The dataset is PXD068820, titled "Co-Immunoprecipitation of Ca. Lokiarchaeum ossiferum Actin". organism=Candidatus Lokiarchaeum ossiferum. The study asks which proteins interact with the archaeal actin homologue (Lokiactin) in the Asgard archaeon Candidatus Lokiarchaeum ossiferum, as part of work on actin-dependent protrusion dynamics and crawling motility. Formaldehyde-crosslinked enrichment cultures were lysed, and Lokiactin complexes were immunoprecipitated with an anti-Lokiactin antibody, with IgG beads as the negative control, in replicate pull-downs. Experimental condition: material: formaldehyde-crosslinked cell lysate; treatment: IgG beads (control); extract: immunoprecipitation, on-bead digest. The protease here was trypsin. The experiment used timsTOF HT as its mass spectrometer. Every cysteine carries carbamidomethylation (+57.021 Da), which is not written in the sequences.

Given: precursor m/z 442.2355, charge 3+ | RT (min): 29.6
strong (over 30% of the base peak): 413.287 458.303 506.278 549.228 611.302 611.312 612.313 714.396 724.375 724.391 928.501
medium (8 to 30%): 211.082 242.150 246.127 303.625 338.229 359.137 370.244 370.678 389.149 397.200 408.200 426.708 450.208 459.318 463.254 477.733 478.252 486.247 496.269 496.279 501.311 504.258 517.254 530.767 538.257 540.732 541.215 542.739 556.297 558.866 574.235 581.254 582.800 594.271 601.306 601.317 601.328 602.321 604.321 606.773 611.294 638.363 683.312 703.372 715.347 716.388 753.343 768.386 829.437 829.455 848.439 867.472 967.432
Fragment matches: [(242.150, "int. IAG"), (370.244, "b4"), (389.149, "int. CID"), (496.279, "y4"), (594.271, "y5-NH3"), (601.317, "b6"), (611.302, "y5"), (714.396, "b7"), (724.391, "y6"), (829.437, "b8"), (928.501, "b9")]
Top candidate: KIAGACIDVYSK, probability 90%
PTMs: only the fixed ones
Calculated mass: 1323.6857 Da
Share of listed intensity explained: 22%
Bonds covered: 5 of 11
From protein: Glyoxylate reductase (NEF87_002044, A0ABY6HQJ2)
Protein positions: 253-264
Protein's organism: Candidatus Lokiarchaeum
Precursor neutral mass: 1323.685 Da
Order not fixed by the main ion series: K1-G4, A5-C6, Y10-K12